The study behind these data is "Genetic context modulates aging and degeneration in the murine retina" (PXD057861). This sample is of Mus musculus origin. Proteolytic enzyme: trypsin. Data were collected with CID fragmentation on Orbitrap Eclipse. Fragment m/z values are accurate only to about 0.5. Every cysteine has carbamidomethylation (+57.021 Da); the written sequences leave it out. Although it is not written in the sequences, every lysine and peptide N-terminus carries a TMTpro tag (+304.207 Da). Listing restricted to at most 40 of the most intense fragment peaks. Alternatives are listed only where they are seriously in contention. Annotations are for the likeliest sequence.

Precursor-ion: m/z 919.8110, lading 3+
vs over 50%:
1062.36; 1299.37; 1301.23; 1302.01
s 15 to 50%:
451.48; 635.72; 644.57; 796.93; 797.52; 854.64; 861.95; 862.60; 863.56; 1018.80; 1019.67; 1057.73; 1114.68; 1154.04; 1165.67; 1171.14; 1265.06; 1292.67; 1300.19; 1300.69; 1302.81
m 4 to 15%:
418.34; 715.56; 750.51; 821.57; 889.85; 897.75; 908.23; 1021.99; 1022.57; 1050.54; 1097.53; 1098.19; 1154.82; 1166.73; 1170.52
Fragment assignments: y_1 +K 451.48 | y_3 +AL 635.72 | y_6 +VWD(na) 1057.73 | y_10^2 796.93 | y_11^2 +D 854.64 | y_14^2 +GYD 1021.99 | y_17^2 +LLA 1170.52 | b_1 +L 418.34 | b_3 +LL 644.57 | b_4 +A 715.56 | b_8 1165.67 | b_15^2 1062.36 | b_16^2 +A 1097.53 | b_17^2 +L 1154.04 | b_8 isotope 1166.73
First choice: LLLAGYDDFNCNVWDALK, carrying a sodium ion in place of a proton (+21.982 Da) at an undetermined site
Estimated probability: 40%
Other possibilities: n/a